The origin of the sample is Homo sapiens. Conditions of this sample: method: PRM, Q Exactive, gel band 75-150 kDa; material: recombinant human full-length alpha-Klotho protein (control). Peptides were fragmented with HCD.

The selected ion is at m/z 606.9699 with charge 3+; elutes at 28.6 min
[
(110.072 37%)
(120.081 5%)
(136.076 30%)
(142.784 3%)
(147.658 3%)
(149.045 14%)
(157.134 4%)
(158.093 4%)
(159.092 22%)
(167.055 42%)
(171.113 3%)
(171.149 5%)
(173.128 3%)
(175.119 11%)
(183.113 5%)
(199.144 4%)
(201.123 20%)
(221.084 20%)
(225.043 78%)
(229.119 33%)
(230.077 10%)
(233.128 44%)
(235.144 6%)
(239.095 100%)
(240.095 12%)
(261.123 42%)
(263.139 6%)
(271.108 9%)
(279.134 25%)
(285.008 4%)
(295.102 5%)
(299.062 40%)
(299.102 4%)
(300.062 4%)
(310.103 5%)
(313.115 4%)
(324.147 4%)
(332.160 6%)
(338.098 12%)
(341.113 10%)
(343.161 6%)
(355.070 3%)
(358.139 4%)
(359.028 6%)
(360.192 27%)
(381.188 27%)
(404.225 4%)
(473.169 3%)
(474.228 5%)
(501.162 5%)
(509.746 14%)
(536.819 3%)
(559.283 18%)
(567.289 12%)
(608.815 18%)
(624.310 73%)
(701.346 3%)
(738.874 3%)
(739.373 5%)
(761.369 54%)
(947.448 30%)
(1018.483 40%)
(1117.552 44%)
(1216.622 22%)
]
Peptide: IDNPYVVAWHGYATGR - 0.99
Modified residues: none
Chemical formula: C84H119N23O23
Calculated monoisotopic mass: 1817.8849 Da
Mass error: +1.6 ppm
Matched intensity: 61%
Cleavages seen: 11 of 15
From protein: Klotho (KL, Q9UEF7)
Neutral mass: 1817.888 Da
Fragment matches:
- y6, 624.31
- y7, 761.37
- y10, 1117.55
- int PY-28, 233.13
- int PY, 261.12
- y9, 1018.48
- imm(H), 110.07
- b2, 229.12
- y8, 947.45
- imm(Y), 136.08
- int PYV, 360.19
- y7^2, 381.19
- imm(W), 159.09
- y11, 1216.62
- a2, 201.12
- y11^2, 608.82
- y10^2, 559.28
- y9^2, 509.75
- y5, 567.29
- y1, 175.12
- int DN, 230.08
- int YV-28, 235.14
- b3, 343.16
- int YV, 263.14
- y8^2, 474.23
- int VV-28, 171.15
- y13^2 iso1, 739.37
- int WH, 324.15
- y4, 404.23
- y1-17, 158.09
- int VV, 199.14
- int VA, 171.11
- y13^2, 738.87